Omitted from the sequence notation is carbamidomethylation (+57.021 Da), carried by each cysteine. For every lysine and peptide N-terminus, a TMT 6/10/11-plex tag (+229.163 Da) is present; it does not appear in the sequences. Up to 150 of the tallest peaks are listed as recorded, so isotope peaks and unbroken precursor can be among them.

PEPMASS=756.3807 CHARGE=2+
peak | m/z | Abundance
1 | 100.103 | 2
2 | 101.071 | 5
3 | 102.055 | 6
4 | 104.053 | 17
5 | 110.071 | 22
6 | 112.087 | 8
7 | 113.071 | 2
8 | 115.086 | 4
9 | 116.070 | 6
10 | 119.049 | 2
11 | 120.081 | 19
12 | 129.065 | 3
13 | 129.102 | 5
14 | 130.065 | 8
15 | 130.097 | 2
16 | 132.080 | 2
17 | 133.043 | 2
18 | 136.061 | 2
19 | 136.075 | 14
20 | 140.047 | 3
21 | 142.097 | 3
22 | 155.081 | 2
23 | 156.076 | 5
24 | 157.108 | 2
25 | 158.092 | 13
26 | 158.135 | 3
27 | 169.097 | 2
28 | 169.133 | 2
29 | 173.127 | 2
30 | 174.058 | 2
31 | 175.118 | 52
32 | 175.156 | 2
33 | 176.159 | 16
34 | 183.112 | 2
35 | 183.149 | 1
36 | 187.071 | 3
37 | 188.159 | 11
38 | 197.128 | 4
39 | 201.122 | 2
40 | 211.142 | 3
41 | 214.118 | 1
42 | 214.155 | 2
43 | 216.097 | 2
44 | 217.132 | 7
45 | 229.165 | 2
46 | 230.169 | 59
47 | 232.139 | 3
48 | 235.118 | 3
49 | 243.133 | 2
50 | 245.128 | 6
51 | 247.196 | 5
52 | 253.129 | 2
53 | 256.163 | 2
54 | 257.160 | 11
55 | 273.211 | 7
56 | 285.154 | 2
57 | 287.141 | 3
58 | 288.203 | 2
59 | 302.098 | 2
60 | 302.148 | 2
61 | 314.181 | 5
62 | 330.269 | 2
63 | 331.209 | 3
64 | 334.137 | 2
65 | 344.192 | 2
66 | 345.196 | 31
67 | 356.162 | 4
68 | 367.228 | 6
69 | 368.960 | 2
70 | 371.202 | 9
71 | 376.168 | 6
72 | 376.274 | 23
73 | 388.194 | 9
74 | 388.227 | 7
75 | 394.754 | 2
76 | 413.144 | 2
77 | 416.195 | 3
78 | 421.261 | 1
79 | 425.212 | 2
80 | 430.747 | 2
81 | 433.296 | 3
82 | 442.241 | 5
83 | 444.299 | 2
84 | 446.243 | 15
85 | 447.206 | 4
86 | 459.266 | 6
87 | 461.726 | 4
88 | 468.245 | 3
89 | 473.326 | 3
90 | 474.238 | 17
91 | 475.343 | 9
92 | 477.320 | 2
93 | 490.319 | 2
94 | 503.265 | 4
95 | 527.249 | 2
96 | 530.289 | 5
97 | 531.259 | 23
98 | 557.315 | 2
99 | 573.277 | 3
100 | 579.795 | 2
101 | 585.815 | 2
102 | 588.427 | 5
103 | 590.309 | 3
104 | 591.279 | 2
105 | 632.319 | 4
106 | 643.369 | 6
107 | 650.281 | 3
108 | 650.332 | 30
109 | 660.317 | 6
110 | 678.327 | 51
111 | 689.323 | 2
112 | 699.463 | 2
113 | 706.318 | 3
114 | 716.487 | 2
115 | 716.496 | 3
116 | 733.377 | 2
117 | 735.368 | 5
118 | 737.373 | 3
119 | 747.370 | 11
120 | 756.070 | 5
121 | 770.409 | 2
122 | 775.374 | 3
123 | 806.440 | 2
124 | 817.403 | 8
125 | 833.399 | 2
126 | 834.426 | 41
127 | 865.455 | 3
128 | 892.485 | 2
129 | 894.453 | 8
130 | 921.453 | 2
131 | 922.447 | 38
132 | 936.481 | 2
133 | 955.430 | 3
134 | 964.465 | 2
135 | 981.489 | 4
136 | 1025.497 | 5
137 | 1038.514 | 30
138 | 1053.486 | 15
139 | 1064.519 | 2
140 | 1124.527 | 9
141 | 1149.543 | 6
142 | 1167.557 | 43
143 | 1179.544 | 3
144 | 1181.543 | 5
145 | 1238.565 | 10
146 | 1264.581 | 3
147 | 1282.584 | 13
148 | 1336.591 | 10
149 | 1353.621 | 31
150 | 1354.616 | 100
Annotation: 175.118 is y1 | 331.209 is y3 | 388.227 is y4 | 459.266 is y5 | 590.309 is y6 | 737.373 is y7 | 834.426 is y8 | 981.489 is y9 | 1038.514 is y10 | 1167.557 is y11 | 345.196 is b1 | 474.238 is b2 | 531.259 is b3 | 678.327 is b4 | 775.374 is b5 | 922.447 is b6 | 1053.486 is b7 | 1124.527 is b8 | 1181.543 is b9 | 1238.565 is b10 | 157.108 is y1-H2O | 158.092 is y1-NH3 | 257.160 is y2-NH3 | 314.181 is y3-NH3 | 371.202 is y4-NH3 | 442.241 is y5-NH3 | 573.277 is y6-NH3 | 287.141 is y6-NH3 2+ | 817.403 is y8-NH3 | 964.465 is y9-NH3 | 1149.543 is y11-H2O | 660.317 is b4-H2O | 446.243 is a2 | 503.265 is a3 | 650.332 is a4 | 894.453 is a6 | 1025.497 is a7 | 747.370 is prec-H2O 2+ | 101.071 is int AG-CO | 129.065 is int AG | 187.071 is int EG | 214.118 is int GGV | 217.132 is int FP-CO | 245.128 is int FP | 285.154 is int AGGV | 302.148 is int GFP | 334.137 is int EGF | 376.168 is int PFM | 447.206 is int PFMA | 102.055 is immonium E | 104.053 is immonium M | 112.087 is immonium R-NH3 | 120.081 is immonium F | 230.169 is cleaved tag
Rank 1: DEGFPFMAGGVR
Posterior probability: 99%
Formula: C65[13C]4H103N16[15N]O19S | Monoisotopic mass: 1510.7441 Da | Precursor error: +1.8 ppm | Share of listed intensity explained: 58% | Backbone bonds with an ion: 11 of 11 | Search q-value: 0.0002 | Residues whose order the peaks leave open: none

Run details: Source organism: Nematostella vectensis. Protein digestion was performed with trypsin. Source instrument: Q Exactive.